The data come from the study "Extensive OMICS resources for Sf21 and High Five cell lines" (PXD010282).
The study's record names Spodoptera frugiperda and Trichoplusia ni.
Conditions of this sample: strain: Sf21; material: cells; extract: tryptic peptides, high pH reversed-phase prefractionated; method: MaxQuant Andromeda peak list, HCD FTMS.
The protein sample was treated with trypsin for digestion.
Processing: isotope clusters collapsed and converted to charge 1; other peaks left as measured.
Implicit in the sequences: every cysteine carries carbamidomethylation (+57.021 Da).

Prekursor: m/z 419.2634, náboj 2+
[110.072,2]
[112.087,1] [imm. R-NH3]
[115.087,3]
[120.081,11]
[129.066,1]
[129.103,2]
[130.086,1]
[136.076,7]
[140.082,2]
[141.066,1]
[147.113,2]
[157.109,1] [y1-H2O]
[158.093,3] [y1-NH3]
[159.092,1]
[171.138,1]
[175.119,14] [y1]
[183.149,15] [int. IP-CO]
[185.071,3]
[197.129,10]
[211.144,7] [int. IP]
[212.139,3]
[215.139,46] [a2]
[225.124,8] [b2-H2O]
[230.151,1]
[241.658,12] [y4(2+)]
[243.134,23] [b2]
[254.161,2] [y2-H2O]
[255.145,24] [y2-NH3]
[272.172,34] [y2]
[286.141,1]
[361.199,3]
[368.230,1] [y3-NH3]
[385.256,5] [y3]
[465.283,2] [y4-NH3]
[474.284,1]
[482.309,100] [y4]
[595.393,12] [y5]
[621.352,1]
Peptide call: ELIPIPR (confidence 99%)
Error: +0.3 ppm
Cleavages seen: 5 of 6
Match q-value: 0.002
Observed mass: 836.512 Da
Order not fixed by the main ion series: E1-L2